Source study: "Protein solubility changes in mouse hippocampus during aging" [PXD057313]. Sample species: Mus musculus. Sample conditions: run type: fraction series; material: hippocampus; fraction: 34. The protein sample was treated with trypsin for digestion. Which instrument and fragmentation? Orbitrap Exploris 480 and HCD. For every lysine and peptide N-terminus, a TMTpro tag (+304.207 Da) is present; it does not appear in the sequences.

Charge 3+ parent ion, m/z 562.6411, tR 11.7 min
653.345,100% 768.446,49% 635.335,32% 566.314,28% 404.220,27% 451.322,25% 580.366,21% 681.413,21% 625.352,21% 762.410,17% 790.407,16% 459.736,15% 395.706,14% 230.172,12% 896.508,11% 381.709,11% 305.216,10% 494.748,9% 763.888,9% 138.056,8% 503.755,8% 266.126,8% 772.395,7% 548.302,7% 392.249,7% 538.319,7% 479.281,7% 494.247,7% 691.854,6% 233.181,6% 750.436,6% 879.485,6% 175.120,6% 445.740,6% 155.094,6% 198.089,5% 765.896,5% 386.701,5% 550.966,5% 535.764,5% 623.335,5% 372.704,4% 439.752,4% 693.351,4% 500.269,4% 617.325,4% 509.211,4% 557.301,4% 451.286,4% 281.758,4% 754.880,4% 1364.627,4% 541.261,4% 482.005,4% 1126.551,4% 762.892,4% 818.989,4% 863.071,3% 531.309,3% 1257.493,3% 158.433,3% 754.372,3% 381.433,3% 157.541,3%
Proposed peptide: SSSSHQSTEK
Assignment confidence: high, 99%
Not ruled out: none
Chemical formula: C57[13C]14H118N16[15N]4O26; Theoretical neutral mass: 1684.8877 Da; Matched intensity: 68%; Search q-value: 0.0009; Protein match: Rho GTPase-activating protein 20 (Arhgap20, Q6IFT4); Species: Mus musculus; Observed mass: 1684.901 Da
What each peak is: 266.126 (internal HQ), 305.216 (intact tag), 386.701 (b5-H2O++), 392.249 (b1), 395.706 (b5++), 439.752 (y5-H2O++), 451.286 (a2), 451.322 (y1), 459.736 (b6++), 479.281 (b2), 494.247 (b7-H2O++), 538.319 (a3), 548.302 (b3-H2O), 566.314 (b3), 580.366 (y2), 625.352 (a4), 635.335 (b4-H2O), 653.345 (b4), 681.413 (y3), 750.436 (y4-H2O), 762.410 (a5), 768.446 (y4), 772.395 (b5-H2O), 790.407 (b5), 879.485 (y5-NH3), 896.508 (y5)